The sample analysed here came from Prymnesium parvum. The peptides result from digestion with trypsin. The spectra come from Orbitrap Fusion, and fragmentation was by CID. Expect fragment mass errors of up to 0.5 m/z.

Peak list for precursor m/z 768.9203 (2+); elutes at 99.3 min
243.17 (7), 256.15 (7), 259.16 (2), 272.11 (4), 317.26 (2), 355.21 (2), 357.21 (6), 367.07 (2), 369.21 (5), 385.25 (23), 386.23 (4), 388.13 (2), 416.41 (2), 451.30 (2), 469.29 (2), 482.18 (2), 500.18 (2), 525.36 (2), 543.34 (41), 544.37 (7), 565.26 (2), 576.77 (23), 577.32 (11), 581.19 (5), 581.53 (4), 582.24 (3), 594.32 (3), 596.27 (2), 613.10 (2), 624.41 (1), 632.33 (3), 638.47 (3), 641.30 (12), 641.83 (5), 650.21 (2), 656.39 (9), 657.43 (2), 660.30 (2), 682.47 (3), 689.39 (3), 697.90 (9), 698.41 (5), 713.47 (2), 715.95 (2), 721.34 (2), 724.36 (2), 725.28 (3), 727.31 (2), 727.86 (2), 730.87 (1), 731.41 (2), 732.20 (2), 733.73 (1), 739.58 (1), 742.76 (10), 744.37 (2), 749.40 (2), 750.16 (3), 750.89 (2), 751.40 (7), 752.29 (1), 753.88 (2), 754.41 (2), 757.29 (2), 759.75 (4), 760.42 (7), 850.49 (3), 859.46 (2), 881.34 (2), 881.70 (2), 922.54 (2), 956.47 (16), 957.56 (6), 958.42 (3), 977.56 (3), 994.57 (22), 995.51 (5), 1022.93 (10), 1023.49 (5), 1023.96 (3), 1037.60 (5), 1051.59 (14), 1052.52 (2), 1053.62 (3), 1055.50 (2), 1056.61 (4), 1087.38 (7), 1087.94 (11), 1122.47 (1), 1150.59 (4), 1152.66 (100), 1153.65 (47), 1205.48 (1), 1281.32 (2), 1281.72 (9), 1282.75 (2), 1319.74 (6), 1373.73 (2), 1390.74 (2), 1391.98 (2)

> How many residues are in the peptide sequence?
It contains 14 residues.

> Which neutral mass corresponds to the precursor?
By the relation M = (m/z − 1.00728) × 2, M is 1535.826 Da.

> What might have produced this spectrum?
* AAIEPVWNLPEVAK [very strong]

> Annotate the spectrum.
317.26	y3
543.34	y5
656.39	y6
956.47	y8
1152.66	y10
576.77	y10^2
1281.72	y11
641.30	y11^2
697.90	y12^2
256.15	b3
385.25	b4
482.18	b5
881.34	b8
994.57	b9
1319.74	b12
1390.74	b13
525.36	y5-H2O
638.47	y6-H2O
1037.60	y9-H2O
977.56	b9-NH3
357.21	a4
386.23	b4 13C
544.37	y5 13C
657.43	y6 13C
957.56	y8 13C
995.51	b9 13C
1153.65	y10 13C
1282.75	y11 13C